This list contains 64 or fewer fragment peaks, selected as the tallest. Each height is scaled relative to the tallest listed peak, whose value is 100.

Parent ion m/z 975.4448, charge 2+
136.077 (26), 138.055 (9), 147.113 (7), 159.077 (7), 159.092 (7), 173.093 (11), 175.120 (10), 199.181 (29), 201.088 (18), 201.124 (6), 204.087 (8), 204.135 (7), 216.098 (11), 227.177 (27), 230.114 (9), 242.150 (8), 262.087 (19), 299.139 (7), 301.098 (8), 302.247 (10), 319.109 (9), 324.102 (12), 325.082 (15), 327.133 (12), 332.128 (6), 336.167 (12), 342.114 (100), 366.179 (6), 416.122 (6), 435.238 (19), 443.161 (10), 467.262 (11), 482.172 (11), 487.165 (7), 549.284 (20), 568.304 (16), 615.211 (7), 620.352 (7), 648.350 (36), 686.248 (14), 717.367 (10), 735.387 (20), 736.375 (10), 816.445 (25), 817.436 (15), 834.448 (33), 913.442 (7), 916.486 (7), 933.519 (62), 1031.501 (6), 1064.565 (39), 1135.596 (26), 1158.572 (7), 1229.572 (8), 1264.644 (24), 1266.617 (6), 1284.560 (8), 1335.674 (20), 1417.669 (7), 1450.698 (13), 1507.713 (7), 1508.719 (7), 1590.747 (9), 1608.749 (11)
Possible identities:
* PTHVNVSVVMAEADGTC(+57.02)Y [firm, 98%]
PTMs: carbamidomethylation on C17 | Elemental formula: C82H128N22O29S2 | Calculated mass: 1948.8659 Da | Precursor mass error: +4.7 ppm | Share of listed intensity explained: 73% | Bond coverage: 14 of 17 | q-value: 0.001 | Precursor neutral mass: 1948.875 Da
Explained peaks: 342.114: y(2)+, 443.161: y(3)+, 615.211: y(5)+, 686.248: y(6)+, 336.167: b(3)+, 435.238: b(4)+, 549.284: b(5)+, 648.350: b(6)+, 735.387: b(7)+, 834.448: b(8)+, 933.519: b(9)+, 467.262: b(9)++, 1064.565: b(10)+, 1135.596: b(11)+, 568.304: b(11)++, 1264.644: b(12)+, 1335.674: b(13)+, 1450.698: b(14)+, 1507.713: b(15)+, 1608.749: b(16)+, 324.102: y(2)-H2O+, 482.172: y(4)-H2O+, 717.367: b(7)-H2O+, 816.445: b(8)-H2O+, 817.436: b(8)-NH3+, 916.486: b(9)-NH3+, 1590.747: b(16)-H2O+, 620.352: a(6)+, 159.077: internal-GT, 173.093: internal-AE-CO, 201.088: internal-AE, 262.087: internal-TC(+57.02), 301.098: internal-GTC(+57.02)-H2O, 319.109: internal-GTC(+57.02), 332.128: internal-MAE, 136.077: immonium Y, 1508.719: b(15)+ iso1

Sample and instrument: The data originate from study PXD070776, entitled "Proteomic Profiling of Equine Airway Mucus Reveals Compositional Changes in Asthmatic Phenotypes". The sample is from Equus caballus. The sample: material: airway mucus from bronchoalveolar lavage fluid; extract: Alcian Blue precipitated mucus pellet, FASP tryptic digest. Enzymatic digestion was performed using trypsin. Fragmentation was carried out by HCD, with Q Exactive HF as the instrument.